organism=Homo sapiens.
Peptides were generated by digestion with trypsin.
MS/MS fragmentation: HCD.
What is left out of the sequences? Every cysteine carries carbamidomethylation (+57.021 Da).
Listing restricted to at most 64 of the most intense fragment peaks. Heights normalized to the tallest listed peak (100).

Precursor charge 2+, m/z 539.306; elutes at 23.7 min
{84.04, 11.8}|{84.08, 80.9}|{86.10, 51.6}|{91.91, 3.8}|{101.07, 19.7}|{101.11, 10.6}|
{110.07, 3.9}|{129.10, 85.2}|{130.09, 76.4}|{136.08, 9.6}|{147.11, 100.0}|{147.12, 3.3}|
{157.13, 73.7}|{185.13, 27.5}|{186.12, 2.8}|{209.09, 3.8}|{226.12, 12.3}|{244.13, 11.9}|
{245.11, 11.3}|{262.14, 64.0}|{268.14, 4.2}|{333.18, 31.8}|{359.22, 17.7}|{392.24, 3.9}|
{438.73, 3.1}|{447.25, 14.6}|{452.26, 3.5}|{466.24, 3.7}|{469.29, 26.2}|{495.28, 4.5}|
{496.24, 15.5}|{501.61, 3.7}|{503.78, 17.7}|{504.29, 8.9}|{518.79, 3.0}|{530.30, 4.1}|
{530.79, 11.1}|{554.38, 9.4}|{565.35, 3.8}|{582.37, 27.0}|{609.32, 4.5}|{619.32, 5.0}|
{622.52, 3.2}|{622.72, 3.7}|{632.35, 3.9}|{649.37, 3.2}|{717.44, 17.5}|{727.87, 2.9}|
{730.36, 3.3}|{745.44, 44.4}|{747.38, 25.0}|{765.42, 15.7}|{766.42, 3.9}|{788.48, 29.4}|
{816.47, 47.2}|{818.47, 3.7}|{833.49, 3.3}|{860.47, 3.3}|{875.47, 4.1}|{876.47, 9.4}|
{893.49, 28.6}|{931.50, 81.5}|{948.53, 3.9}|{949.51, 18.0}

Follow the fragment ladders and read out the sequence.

Precursor record: m/z 539.306 | charge 2+ | neutral mass 1076.597 Da.

From the C-terminus, the y series, with water plus one proton (19.018) as its origin:
y1 147.11: +128.09 = K
y2 262.14: +115.03 = D
y3 333.18: +71.04 = A
y4 496.24: +163.06 = Y
y5 609.32: +113.08 = L/I
y6 765.42: +156.10 = R
y7 893.49: +128.07 = Q
The whole peptide (MH+) lies 184.11 above the last y ion, matching a gap consistent with A + L/I

b series, read from the N-terminus, starting from a proton (1.007):
b2 185.13: +184.12 = a gap consistent with A + L/I
b4 469.29: +284.16 = a gap consistent with Q + R
b5 582.37: +113.08 = L/I
b6 745.44: +163.07 = Y
b7 816.47: +71.03 = A
b8 931.50: +115.03 = D
Mass difference, last b ion to MH+ minus H2O: 128.09 = K

From these steps alone: (184.12 Da)QRLYADK. Read L as L or I.

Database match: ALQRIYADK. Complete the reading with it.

184.12 = AL (calculated 184.121)
Whole peptide: calculated 1076.598 Da, measured 1076.597.

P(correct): 99%
Labelled peaks: imm Q-NH3 84.04, imm K-NH3 84.08, imm L/I 86.10, imm Q 101.07, imm K 101.11, y1-H2O 129.10, y1-NH3 130.09, imm Y 136.08, y1 147.11, a2 157.13, b2 185.13, y2-H2O 244.13, y2-NH3 245.11, y2 262.14, y3 333.18, y7-NH3^2+ 438.73, y7^2+ 447.25, b4-NH3 452.26, b4 469.29, y8-NH3^2+ 495.28, y4 496.24, y8^2+ 503.78, internal-RIYA 504.29, p-H2O^2+ 530.30, p-NH3^2+ 530.79, a5 554.38, b5-NH3 565.35, b5 582.37, y5 609.32, a6 717.44, b6 745.44, y6 765.42, a7 788.48, b7 816.47, y7-H2O 875.47, y7-NH3 876.47, y7 893.49, b8 931.50